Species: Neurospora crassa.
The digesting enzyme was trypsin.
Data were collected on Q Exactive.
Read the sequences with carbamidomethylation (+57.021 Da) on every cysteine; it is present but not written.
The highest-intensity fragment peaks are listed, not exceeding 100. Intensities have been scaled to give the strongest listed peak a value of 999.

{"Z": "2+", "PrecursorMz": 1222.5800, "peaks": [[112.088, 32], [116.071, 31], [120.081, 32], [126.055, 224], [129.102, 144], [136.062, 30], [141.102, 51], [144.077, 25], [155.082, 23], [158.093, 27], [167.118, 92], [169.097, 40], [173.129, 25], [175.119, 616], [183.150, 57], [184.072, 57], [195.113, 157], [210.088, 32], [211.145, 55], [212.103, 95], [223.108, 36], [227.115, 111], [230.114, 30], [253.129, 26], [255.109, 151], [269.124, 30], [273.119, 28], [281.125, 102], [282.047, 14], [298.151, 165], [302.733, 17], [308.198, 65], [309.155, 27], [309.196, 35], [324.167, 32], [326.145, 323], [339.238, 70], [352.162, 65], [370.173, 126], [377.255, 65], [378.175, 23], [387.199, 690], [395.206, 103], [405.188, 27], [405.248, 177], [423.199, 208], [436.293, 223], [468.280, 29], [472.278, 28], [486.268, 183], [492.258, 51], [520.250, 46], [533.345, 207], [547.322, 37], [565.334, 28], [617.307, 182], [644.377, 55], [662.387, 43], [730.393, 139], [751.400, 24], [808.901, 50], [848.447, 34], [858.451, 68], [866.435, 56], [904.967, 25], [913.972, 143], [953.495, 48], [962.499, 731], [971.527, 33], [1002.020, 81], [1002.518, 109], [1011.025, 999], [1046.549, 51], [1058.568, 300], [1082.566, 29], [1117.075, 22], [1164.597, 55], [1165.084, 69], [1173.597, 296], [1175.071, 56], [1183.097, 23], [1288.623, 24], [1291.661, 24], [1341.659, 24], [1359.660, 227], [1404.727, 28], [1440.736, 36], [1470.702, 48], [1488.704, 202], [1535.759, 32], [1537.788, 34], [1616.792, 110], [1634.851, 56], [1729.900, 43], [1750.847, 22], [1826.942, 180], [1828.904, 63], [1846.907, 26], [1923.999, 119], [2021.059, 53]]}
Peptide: GGS(+79.97)AAPPPLKEGEDSLQIMVPDR
How sure: 99%
Modified residues: phosphorylation on S3; Formula: C101H167N28O38PS; Calculated mass: 2443.1454 Da; Share of listed intensity explained: 77%; Source protein: Far upstream element-binding protein 2 (NCU09352, Q7S2N6); Location: 305-327; Protein's organism: Neurospora crassa; Precursor neutral mass: 2443.145 Da; Order taken from the database: G1-S3, P8-L9, G12-E13, P21-D22
Peak annotations: 175.119 (y1); 387.199 (y3); 486.268 (y4); 617.307 (y5); 730.393 (y6); 858.451 (y7); 971.527 (y8); 1058.568 (y9); 1173.597 (y10); 1359.660 (y12); 1488.704 (y13); 1616.792 (y14); 808.901 (y14²⁺); 1826.942 (y16); 913.972 (y16²⁺); 1923.999 (y17); 962.499 (y17²⁺); 2021.059 (y18); 1011.025 (y18²⁺); 1046.549 (y19²⁺); 282.047 (b3); 158.093 (y1-NH3); 273.119 (y2-NH3); 370.173 (y3-NH3); 1341.659 (y12-H2O); 1470.702 (y13-H2O); 904.967 (y16-H2O²⁺); 953.495 (y17-H2O²⁺); 1002.020 (y18-H2O²⁺); 1002.518 (y18-NH3²⁺); 184.072 (b3-H3PO4); 255.109 (b4-H3PO4); 326.145 (b5-H3PO4); 423.199 (b6-H3PO4); 520.250 (b7-H3PO4); 1288.623 (b14-H3PO4); 141.102 (int. AP-CO); 167.118 (int. PP-CO); 169.097 (int. AP); 183.150 (int. PL-CO); 195.113 (int. PP); 211.145 (int. PL); 308.198 (int. PPL); 339.238 (int. PLK); 405.248 (int. PPPL); 436.293 (int. PPLK); 468.280 (int. PLKE); 533.345 (int. PPPLK); 565.334 (int. PPLKE); 662.387 (int. PPPLKE); 112.088 (imm. R-NH3)